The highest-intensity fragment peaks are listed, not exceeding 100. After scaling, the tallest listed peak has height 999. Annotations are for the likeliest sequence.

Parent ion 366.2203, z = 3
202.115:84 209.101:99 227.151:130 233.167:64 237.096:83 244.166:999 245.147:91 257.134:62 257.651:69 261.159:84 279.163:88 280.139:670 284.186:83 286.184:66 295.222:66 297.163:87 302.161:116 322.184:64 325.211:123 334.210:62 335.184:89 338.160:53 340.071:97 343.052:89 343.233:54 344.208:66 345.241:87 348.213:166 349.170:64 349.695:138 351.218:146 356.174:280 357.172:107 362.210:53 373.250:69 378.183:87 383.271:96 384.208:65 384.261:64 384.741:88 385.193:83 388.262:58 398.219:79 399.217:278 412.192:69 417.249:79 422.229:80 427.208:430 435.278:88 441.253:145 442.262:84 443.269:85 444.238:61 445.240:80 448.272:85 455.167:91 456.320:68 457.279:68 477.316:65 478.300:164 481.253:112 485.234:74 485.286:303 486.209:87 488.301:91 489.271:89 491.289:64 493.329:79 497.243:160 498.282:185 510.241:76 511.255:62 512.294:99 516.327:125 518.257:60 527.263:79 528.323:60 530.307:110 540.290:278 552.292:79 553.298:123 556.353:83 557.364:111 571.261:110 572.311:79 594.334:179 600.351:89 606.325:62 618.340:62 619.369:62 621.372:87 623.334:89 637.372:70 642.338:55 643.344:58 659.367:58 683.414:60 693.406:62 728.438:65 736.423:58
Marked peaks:
y2	244.166
y3	343.233
y4	456.320
y5	557.364
b3	280.139
b4	427.208
b5	540.290
b6-H2O	623.334
a5	512.294
internal-HFI	398.219
Match: AAHFITLVPK, near certain
Modifications: none | Chemical formula: C53H85N13O12 | Precursor mass error: -4.5 ppm | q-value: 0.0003 | Measured neutral mass: 1095.639 Da | Order not shown by the fragments: A1-H3, P9-K10

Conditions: Material from Phocaeicola dorei CL02T00C15 was analysed. Conditions of this sample: strain: CL02T00C15; medium: SAB+ broth. Protease: trypsin. Measured on timsTOF Pro.